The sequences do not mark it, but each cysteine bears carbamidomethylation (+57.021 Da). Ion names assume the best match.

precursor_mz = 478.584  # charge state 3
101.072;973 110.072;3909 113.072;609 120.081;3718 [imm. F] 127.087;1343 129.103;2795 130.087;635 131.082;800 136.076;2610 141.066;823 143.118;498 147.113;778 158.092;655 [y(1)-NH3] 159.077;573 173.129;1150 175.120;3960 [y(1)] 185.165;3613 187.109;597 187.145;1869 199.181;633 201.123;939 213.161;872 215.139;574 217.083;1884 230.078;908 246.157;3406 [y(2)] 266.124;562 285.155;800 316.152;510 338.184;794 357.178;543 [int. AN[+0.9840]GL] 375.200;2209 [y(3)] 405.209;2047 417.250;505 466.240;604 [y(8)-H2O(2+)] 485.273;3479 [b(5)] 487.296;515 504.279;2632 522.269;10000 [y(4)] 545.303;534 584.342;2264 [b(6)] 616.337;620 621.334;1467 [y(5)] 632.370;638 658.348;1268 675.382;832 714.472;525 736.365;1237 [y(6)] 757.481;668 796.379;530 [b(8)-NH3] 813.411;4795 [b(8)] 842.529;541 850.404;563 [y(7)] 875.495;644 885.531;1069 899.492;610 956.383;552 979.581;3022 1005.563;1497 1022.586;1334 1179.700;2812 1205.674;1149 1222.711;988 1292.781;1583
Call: KAN[+0.9840]GLVNDVFEAR, probability 90%
Mods: deamidation on N3; Elemental formula: C62H100N18O21; Theoretical neutral mass: 1432.7310 Da; Share of listed intensity explained: 40%; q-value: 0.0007; Neutral mass: 1432.730 Da; Order not shown by the fragments: K1-L5

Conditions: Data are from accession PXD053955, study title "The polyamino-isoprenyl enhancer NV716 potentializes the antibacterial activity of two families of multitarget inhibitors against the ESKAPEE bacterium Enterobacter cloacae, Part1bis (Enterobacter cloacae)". Sample origin: Enterobacter cloacae. Recorded for this sample: strain: ATCC 23355; material: cell lysate; extract: streptavidin enrichment of click-labelled proteins. Digest: trypsin. Which instrument? Q Exactive Plus. These are deconvoluted peaks, so an ion of higher charge, the precursor included, can appear at its 1+ m/z.